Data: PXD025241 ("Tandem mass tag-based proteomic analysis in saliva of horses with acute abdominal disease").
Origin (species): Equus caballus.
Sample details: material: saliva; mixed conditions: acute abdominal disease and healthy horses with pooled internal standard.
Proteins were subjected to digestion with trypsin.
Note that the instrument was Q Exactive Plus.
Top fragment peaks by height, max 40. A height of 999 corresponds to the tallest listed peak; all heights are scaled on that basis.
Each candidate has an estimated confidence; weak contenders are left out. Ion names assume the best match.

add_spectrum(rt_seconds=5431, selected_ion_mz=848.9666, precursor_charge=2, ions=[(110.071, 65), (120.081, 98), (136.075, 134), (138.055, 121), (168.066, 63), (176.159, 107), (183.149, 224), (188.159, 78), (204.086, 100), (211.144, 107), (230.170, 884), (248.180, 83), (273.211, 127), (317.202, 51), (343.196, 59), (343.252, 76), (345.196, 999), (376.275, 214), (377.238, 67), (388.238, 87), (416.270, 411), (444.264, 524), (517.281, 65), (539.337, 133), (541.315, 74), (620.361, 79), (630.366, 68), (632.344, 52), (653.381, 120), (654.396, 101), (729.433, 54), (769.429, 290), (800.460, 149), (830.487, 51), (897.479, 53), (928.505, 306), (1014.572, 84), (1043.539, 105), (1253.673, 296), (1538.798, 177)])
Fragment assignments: 376.275 -> y1 +K[TMT6plex], 539.337 -> y2 +Y, 653.381 -> y3 +N, 800.460 -> y4 +F, 928.505 -> y6 +GA, 1043.539 -> y7 +D, 1253.673 -> y9 +PI, 345.196 -> b1 +[TMT6plex]-D, 444.264 -> b2 +V, 541.315 -> b3 +P, 654.396 -> b4 +I, 769.429 -> b5 +D, 897.479 -> b7 +GA, 317.202 -> a1, 416.270 -> a2, 183.149 -> int(PI-CO), 211.144 -> int(PI), 120.081 -> Imm-F, 136.075 -> Imm-Y, 230.170 -> intact tag
Candidates: {"[TMT6plex]-DVPIDGAFNYK[TMT6plex]": "very high, 99%"}
Mods: a TMT 6/10/11-plex tag on the N-terminus and a TMT 6/10/11-plex tag on K11
Chemical formula: C73[13C]8H123N15[15N]2O22
Precursor mass error: -3.0 ppm
Matched intensity: 76%
Cleavages seen: 9 of 10
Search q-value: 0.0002
Protein's organism: Equus caballus
Observed mass: 1695.919 Da
Residues whose order the peaks leave open: G6-A7